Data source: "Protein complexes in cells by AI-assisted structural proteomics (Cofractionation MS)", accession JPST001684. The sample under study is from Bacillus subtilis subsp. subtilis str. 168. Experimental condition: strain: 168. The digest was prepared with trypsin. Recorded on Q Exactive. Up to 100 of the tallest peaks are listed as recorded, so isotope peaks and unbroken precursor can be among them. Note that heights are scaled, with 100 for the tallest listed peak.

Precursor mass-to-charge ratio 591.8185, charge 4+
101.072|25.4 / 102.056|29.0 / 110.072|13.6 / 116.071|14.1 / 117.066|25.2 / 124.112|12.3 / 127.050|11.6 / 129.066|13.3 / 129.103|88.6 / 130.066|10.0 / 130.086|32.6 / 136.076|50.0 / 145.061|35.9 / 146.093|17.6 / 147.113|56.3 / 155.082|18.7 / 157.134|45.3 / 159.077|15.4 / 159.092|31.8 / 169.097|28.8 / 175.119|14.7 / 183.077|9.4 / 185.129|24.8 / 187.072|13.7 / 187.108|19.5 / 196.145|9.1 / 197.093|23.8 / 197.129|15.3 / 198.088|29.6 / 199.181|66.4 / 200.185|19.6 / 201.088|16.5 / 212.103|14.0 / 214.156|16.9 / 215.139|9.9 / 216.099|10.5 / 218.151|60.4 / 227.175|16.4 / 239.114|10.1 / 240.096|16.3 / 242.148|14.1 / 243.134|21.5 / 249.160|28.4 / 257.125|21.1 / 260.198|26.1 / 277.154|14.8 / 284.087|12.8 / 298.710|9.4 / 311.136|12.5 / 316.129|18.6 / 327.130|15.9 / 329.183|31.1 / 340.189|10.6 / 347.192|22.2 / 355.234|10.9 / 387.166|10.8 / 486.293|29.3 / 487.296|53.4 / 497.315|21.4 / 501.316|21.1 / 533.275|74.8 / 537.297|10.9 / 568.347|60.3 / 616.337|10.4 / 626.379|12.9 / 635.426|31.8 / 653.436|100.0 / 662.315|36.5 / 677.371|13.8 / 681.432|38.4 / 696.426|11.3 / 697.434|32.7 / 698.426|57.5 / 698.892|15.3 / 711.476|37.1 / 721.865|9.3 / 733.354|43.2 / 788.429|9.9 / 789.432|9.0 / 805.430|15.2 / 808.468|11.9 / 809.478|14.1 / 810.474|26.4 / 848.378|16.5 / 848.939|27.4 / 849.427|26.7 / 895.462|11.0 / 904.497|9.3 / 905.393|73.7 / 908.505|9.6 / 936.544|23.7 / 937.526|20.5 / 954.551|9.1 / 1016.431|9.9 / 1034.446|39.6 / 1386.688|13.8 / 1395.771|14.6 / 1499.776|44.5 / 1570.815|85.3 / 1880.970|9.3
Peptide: QILEAIGEDPNREGLLDTPKR
Match confidence: 0.85
Runners-up: another sequence or form (0.15)
Mods: none
Intensity explained: 10%
Bond coverage: 9 of 20
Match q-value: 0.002
Taxon: Bacillus subtilis
Residues the ladder does not order: Q1-I2, A5-I6, G7-D9, P10-E13, G14-L16, T18-K20
Labelled peaks: y1 175.119 | y4 501.316 | y5 616.337 | y12 1395.771 | y15++ 848.939 | y17 1880.970 | b2 242.148 | b3 355.234 | b13++ 733.354 | b5-H2O 537.297 | a1 101.072 | a2 214.156 | immonium E 102.056